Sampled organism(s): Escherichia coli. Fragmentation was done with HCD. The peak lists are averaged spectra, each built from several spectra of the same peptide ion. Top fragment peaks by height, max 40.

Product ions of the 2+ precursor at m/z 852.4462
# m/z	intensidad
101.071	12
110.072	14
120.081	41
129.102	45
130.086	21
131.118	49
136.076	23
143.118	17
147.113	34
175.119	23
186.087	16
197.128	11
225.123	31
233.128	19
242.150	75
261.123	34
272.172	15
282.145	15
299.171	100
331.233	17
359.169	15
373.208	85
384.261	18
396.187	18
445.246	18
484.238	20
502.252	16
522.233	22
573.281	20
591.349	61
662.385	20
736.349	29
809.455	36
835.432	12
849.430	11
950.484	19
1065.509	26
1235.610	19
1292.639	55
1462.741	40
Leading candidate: LQGLGGLDTLYAEPEK (confidence 99%)
PTMs: none | Elemental formula: C76H122N18O26 | Protein: DNA polymerase I (polA, P00582) | Location: 205-220
Identified fragments:
299.171  b3
373.208  y3
242.150  b2
1292.639  y12
129.102  y1-H2O
1462.741  y14
147.113  y1
225.123  b2-NH3
736.349  y6
1065.509  y9
136.076  imm. Y
130.086  y1-NH3
484.238  y4-H2O
573.281  y5
950.484  y8
1235.610  y11
186.087  int QG
502.252  y4
282.145  b3-NH3
101.071  imm. Q
849.430  y7